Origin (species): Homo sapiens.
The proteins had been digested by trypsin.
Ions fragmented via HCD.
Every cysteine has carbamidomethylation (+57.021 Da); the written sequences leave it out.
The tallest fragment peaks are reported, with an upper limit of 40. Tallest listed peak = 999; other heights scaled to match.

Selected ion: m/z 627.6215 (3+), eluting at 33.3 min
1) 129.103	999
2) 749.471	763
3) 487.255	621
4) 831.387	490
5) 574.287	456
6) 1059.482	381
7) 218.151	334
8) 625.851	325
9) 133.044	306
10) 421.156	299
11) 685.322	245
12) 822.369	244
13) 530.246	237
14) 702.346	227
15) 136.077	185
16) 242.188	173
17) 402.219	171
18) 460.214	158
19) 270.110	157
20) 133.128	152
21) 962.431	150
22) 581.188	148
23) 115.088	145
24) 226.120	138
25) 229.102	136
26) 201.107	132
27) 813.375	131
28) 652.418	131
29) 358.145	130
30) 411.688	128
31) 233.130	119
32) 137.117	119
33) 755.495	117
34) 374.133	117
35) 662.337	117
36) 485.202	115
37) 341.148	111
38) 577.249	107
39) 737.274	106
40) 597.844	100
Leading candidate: LKCPYCPMEQSPGDAK [99%]
Elemental formula: C79H125N21O26S3 | Theoretical neutral mass: 1879.8267 Da | Error: +8.5 ppm | Backbone bonds with an ion: 10 of 15 | Taxon: Homo sapiens | Order not fixed by the main ion series: L1-K2, P4-Y5, P12-D14, A15-K16
Fragment assignments:
| m/z | ion |
|---|---|
| 129.10 | y(1)-18 |
| 133.04 | imm. C(cam) |
| 136.08 | imm. Y |
| 201.11 | internal PM-28 |
| 218.15 | y(2) |
| 229.10 | internal PM |
| 242.19 | b(2) |
| 270.11 | internal PGD |
| 341.15 | internal PGDA |
| 358.15 | internal PME |
| 402.22 | b(3) |
| 411.69 | b(6)^2+ |
| 421.16 | internal CPY |
| 460.21 | b(7)^2+ |
| 487.26 | y(5) |
| 530.25 | y(10)^2+ |
| 574.29 | y(6) |
| 581.19 | internal CPYC |
| 662.34 | b(5) |
| 685.32 | y(7)-17 |
| 702.35 | y(7) |
| 813.38 | y(8)-18 |
| 822.37 | b(6) |
| 831.39 | y(8) |
| 962.43 | y(9) |
| 1059.48 | y(10) |